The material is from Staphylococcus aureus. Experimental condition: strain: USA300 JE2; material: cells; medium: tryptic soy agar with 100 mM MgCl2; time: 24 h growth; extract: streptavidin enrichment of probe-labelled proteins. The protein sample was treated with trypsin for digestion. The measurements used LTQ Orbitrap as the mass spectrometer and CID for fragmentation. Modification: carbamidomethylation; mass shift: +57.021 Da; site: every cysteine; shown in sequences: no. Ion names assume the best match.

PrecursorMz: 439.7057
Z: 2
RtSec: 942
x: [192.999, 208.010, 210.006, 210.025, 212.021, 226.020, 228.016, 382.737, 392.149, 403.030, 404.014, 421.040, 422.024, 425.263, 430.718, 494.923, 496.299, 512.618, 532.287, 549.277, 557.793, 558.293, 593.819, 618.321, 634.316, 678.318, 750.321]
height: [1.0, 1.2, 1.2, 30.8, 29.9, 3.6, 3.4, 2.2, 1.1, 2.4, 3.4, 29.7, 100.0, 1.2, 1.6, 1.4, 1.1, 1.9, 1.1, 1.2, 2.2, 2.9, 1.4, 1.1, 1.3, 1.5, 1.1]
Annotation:
ion	m/z
y6	618.321
Peptide matches:
* MEIDASGR	possible, 60%
Measured neutral mass: 877.397 Da